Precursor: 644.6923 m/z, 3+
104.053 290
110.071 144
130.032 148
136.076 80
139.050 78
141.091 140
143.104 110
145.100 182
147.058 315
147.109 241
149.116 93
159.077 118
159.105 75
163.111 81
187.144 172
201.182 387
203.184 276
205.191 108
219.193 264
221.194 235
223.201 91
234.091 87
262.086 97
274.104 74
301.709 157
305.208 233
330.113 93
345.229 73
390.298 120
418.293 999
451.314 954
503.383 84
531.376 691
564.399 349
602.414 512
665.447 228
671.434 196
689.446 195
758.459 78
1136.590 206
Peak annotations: b1 418.293, y1 451.314, b2 531.376, b3 602.414, y2 564.399, M immonium 104.053, y3 665.447, b8 1136.590, b4-H2O 671.434, b4 689.446, a1 390.298, int(AS) 159.077, int(SC(pam)) 262.086, int(SC(pam)-CO) 234.091, a2 503.383, int(SAD) 274.104
Best hit: (itraq8)-LLASC(pam)SADMTIK(itraq8) [moderate]
Measured neutral mass: 1931.055 Da

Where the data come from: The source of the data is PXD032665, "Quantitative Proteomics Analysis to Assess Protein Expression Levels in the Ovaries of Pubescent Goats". The analysed material came from Capra hircus. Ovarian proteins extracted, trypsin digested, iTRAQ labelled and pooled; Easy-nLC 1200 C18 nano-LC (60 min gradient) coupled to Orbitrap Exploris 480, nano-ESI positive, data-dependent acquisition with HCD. For digestion, trypsin was used.